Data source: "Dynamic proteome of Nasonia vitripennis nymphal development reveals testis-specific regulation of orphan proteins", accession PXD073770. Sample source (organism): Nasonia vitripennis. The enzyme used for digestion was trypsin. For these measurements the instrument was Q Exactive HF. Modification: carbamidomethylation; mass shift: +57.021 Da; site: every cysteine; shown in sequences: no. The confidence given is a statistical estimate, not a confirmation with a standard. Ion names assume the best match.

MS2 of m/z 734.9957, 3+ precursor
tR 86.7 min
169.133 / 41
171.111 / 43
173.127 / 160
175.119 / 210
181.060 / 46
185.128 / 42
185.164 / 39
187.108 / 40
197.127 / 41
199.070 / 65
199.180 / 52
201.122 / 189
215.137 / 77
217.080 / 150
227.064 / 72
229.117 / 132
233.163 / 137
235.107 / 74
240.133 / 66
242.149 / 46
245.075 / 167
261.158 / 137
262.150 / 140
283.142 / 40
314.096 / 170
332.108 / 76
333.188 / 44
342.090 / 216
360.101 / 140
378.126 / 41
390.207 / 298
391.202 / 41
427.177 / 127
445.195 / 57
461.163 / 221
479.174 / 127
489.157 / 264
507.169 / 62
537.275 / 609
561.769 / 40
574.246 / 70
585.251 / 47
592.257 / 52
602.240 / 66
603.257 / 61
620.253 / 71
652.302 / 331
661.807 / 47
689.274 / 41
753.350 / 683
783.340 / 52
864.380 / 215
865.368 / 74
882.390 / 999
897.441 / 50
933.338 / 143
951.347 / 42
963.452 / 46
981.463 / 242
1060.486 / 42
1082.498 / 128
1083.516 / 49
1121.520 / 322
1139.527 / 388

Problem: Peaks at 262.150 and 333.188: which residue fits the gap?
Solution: The peaks are 71.038 apart, matching alanine (A) with residue mass 71.037.

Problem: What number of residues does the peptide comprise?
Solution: Peptide length = 20 residues.

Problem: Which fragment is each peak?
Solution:
y1+	175.12
y2+	262.15
y3+	333.19
y4+	390.21
y5+	537.28
y6+	652.30
y7+	753.35
y8+	882.39
y9+	981.46
y10+	1082.50
y11+	1139.53
b2+	245.08
b3+	360.10
b4+	507.17
b5+	620.25
b8+	951.35
y8-H2O+	864.38
y8-NH3+	865.37
y9-H2O+	963.45
y11-H2O+	1121.52
y13-NH3++	661.81
b2-H2O+	227.06
b3-H2O+	342.09
b4-H2O+	489.16
b5-H2O+	602.24
b8-H2O+	933.34
a2+	217.08
a3+	332.11
a4+	479.17
a5+	592.26
IG internal	171.11
SI-CO internal	173.13
SI internal	201.12
ID internal	229.12
FI-CO internal	233.16
FI internal	261.16
DDF internal	378.13

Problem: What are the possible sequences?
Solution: EDDFIDESIGTVETDFGASR
Estimated probability: 99%